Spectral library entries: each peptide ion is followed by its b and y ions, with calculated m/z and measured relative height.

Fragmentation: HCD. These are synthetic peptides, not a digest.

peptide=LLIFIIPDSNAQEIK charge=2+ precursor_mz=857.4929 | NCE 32
147.113 2 (y(1))
227.175 32 (b(2))
260.197 1 (y(2))
340.259 26 (b(3))
487.328 45 (b(4))
501.249 5 (y(9)++)
517.298 3 (y(4))
557.791 2 (y(10)++)
588.335 3 (y(5))
600.412 21 (b(5))
702.378 1 (y(6))
713.496 2 (b(6))
789.410 9 (y(7))
904.437 3 (y(8))
1001.490 100 (y(9))
1114.574 29 (y(10))
1227.658 13 (y(11))
1374.726 9 (y(12))
1487.810 1 (y(13))

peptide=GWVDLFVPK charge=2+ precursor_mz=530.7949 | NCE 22
147.113 2 (y(1))
244.108 100 (b(2))
244.166 36 (y(2))
343.176 13 (b(3))
343.234 8 (y(3))
409.245 4 (y(7)++)
458.203 3 (b(4))
490.302 7 (y(4))
502.284 3 (y(8)++)
571.287 3 (b(5))
603.386 7 (y(5))
718.413 53 (y(6))
817.482 93 (y(7))

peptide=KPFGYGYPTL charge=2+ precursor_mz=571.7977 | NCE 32
132.102 14 (y(1))
226.155 6 (b(2))
233.150 12 (y(2))
330.202 36 (y(3))
373.223 4 (b(3))
407.200 2 (b(7)++)
455.727 4 (b(8)++)
506.250 2 (b(9)++)
593.308 9 (b(5))
650.330 17 (b(6))
813.393 100 (b(7))
1011.493 11 (b(9))

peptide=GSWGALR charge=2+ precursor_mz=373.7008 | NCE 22
145.061 13 (b(2))
175.119 4 (y(1))
288.203 5 (y(2))
301.674 40 (y(5)++)
331.140 2 (b(3))
345.190 4 (y(6)++)
359.240 10 (y(3))
416.262 100 (y(4))
602.341 45 (y(5))

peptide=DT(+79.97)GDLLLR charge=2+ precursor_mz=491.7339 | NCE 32
175.119 43 (y(1))
257.689 2 (y(4)++)
288.203 66 (y(2))
297.048 4 (b(2))
401.287 100 (y(3))
469.097 4 (b(4))
514.371 90 (y(4))
629.398 72 (y(5))
686.420 81 (y(6))

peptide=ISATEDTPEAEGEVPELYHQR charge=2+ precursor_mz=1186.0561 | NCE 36
175.119 11 (y(1))
201.123 9 (b(2))
303.178 14 (y(2))
440.236 24 (y(3))
603.300 16 (y(4))
716.384 24 (y(5))
845.426 7 (y(6))
942.479 100 (y(7))
1041.548 27 (y(8))
1170.590 6 (y(9))
1227.612 41 (y(10))
1356.654 21 (y(11))
1427.691 17 (y(12))
1556.734 6 (y(13))
1653.787 47 (y(14))
1754.834 6 (y(15))

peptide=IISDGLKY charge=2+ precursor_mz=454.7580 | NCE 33
182.081 8 (y(1))
227.175 22 (b(2))
310.176 71 (y(2))
314.207 2 (b(3))
423.260 3 (y(3))
480.282 22 (y(4))
486.256 6 (b(5))
595.309 8 (y(5))
682.341 100 (y(6))
795.425 33 (y(7))

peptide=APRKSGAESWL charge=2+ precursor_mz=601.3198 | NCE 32
132.102 10 (y(1))
169.097 2 (b(2))
318.181 37 (y(2))
325.198 6 (b(3))
334.696 3 (b(7)++)
399.217 17 (b(8)++)
405.213 6 (y(3))
442.733 49 (b(9)++)
453.293 6 (b(4))
535.773 100 (b(10)++)
540.325 5 (b(5))
565.801 6 (y(10)++)
597.347 7 (b(6))
668.384 21 (b(7))
797.426 73 (b(8))
877.441 3 (y(8))
884.458 70 (b(9))
1033.542 2 (y(9))
1070.538 12 (b(10))

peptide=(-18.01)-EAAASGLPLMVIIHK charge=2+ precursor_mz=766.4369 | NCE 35
147.113 5 (y(1))
254.114 30 (b(3))
284.172 32 (y(2))
325.151 100 (b(4))
397.256 22 (y(3))
412.183 15 (b(5))
469.204 23 (b(6))
475.796 19 (y(8)++)
510.340 17 (y(4))
532.338 2 (y(9)++)
582.288 7 (b(7))
609.408 10 (y(5))
679.341 1 (b(8))
740.449 12 (y(6))
853.533 5 (y(7))
950.586 87 (y(8))
1063.670 3 (y(9))
1120.691 12 (y(10))
1207.723 9 (y(11))

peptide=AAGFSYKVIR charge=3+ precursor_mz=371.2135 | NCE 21
143.081 9 (b(2))
175.119 2 (y(1))
288.203 1 (y(2))
383.235 9 (y(6)++)
387.271 4 (y(3))
456.769 5 (y(7)++)
485.279 100 (y(8)++)
515.366 4 (y(4))
520.798 61 (y(9)++)
678.430 4 (y(5))
765.462 6 (y(6))

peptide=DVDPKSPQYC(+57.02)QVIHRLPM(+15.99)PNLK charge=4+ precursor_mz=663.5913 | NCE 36
147.113 36 (y(1))
215.103 100 (b(2))
260.197 18 (y(2))
330.130 32 (b(3))
471.293 45 (y(4))
492.787 9 (y(8)++)
541.294 5 (y(13)+++)
561.316 36 (y(9)++)
617.858 50 (y(10)++)
638.334 5 (y(15)+++)
642.309 23 (b(6))
667.392 32 (y(11)++)
670.685 18 (y(16)+++)
699.696 9 (y(17)+++)
715.381 23 (y(6))
731.422 27 (y(12)++)
739.362 5 (b(7))
742.394 9 (y(18)+++)
774.745 32 (y(19)+++)
811.437 27 (y(13)++)
828.465 5 (y(7))
867.421 27 (b(8))
892.969 23 (y(14)++)
956.998 5 (y(15)++)
984.566 5 (y(8))
1005.524 27 (y(16)++)
1049.040 18 (y(17)++)
1121.625 5 (y(9))

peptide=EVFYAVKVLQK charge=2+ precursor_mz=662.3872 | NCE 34
147.113 59 (y(1))
229.118 95 (b(2))
275.171 16 (y(2))
376.187 32 (b(3))
388.255 37 (y(3))
474.797 25 (y(8)++)
487.324 31 (y(4))
539.250 15 (b(4))
548.332 56 (y(9)++)
610.287 19 (b(5))
615.419 47 (y(5))
714.487 56 (y(6))
785.524 100 (y(7))
936.519 12 (b(8))
948.588 61 (y(8))
1095.656 55 (y(9))